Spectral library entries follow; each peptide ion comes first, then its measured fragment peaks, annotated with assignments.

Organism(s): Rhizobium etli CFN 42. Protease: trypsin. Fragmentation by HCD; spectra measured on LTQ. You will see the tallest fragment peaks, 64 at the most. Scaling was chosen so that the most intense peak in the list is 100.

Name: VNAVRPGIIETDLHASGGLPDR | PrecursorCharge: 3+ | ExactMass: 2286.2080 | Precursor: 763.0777
mass | norm. int. (%) | Annotation
110.072 | 38 | immonium H
129.111 | 9 | 
175.120 | 35 | y1
178.261 | 31 | 
178.271 | 5 | 
209.104 | 8 | internal-HA
214.119 | 8 | b2
221.129 | 47 | 
237.135 | 7 | 
249.124 | 13 | 
251.151 | 10 | internal-LH
285.156 | 7 | b3
306.146 | 7 | 
348.243 | 5 | 
370.173 | 8 | y3-17
387.200 | 9 | y3
446.227 | 4 | y9-18^2
455.232 | 43 | y9^2
511.307 | 6 | 
511.774 | 22 | y10^2
540.327 | 11 | b5
557.304 | 6 | y5
567.243 | 5 | 
614.326 | 21 | y6
619.811 | 7 | y12^2
623.803 | 4 | 
633.346 | 9 | b12^2
674.375 | 8 | 
701.359 | 73 | y7
713.387 | 5 | 
744.424 | 13 | 
744.925 | 13 | 
757.074 | 14 | precursor-18^3
758.419 | 30 | b14^2
772.397 | 100 | y8
793.938 | 22 | b15^2
807.489 | 10 | b8
837.453 | 9 | b16^2
874.454 | 5 | y17^2
874.955 | 8 | y17^2 M+1
894.478 | 7 | b18^2
909.456 | 31 | y9
917.400 | 16 | 
920.569 | 8 | b9
937.022 | 4 | 
944.499 | 4 | 
951.018 | 7 | b19^2
951.517 | 9 | b19^2 M+1
1022.534 | 5 | y10
1046.446 | 10 | 
1046.575 | 4 | 
1049.614 | 11 | b10
1057.060 | 9 | b21^2
1095.085 | 5 | 
1133.478 | 19 | 
1137.560 | 7 | y11
1159.669 | 5 | 
1220.506 | 10 | 
1250.655 | 8 | 
1259.519 | 6 | 
1265.689 | 83 | b12
1277.531 | 46 | 
1288.705 | 10 | 
1378.774 | 59 | b13
Assignment confidence: confident